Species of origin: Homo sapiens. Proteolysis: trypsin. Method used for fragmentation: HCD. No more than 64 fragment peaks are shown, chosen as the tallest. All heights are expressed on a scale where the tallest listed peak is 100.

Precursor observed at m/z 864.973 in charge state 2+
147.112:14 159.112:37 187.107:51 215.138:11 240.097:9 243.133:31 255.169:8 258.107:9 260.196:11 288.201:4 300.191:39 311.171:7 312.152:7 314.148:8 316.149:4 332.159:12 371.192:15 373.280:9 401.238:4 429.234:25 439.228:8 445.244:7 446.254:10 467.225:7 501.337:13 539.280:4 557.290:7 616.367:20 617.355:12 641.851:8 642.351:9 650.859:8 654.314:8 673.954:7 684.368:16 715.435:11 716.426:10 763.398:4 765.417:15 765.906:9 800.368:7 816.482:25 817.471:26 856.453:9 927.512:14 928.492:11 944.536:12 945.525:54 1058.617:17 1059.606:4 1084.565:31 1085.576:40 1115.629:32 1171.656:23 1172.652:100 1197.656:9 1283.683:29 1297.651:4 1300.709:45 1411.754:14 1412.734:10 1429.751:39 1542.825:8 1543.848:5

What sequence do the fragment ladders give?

With a charge of 2+, the precursor at m/z 864.973 amounts to 1727.931 Da as a neutral molecule.

y ions read from the C-terminal end; the starting point is water plus a proton (19.018):
y1 147.112: +128.094 = K
y2 260.196: +113.084 = L/I
y3 373.280: +113.084 = L/I
y4 501.337: +128.057 = Q
y5 616.367: +115.030 = D
y6 715.435: +99.068 = V
y7 816.482: +101.047 = T
y8 945.525: +129.043 = a mass that would fit E
y9 1058.617: +113.092 = L/I
y10 1115.629: +57.012 = G
y11 1172.652: +57.023 = G
y12 1300.709: +128.057 = Q
y13 1429.751: +129.042 = E
y14 1542.825: +113.074 = L/I
What is left from the last y ion to MH+: 186.11 = a gap that fits S + V (order open)

The b ladder begins at 1.007 (a proton) and is read from the N-terminus:
b2 187.107: +186.100 = a gap that fits S + V (order open)
b3 300.191: +113.084 = L/I
b4 429.234: +129.043 = E
b5 557.290: +128.056 = Q

Together the steps give <186.100>LEQGGL<129.043>TVDQLLK, with each open stretch written as its mass. Read L as L or I.

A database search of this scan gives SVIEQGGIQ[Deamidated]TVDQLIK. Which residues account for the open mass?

SV weighs 186.100, for the gap of 186.100.
Q[Deamidated] weighs 129.043, for the gap of 129.043.
Total: 1727.931 Da calculated, 1727.931 Da from the precursor.

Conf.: firm
Fragment ions:
147.112,y_1
159.112,a_2
187.107,b_2
215.138,int IE-CO
240.097,int EQ-H2O
243.133,int IE
258.107,int EQ
260.196,y_2
300.191,b_3
316.149,int TVD
371.192,int IEQ
373.280,y_3
401.238,a_4
429.234,b_4
501.337,y_4
539.280,b_5-H2O
557.290,b_5
616.367,y_5
641.851,y_12-H2O 2+
642.351,y_12-NH3 2+
650.859,y_12 2+
654.314,b_7-NH3
715.435,y_6
816.482,y_7
856.453,precursor-NH3 2+
927.512,y_8-H2O
928.492,y_8-NH3
945.525,y_8
1058.617,y_9
1115.629,y_10
1172.652,y_11
1283.683,y_12-NH3
1300.709,y_12
1411.754,y_13-H2O
1412.734,y_13-NH3
1429.751,y_13
1542.825,y_14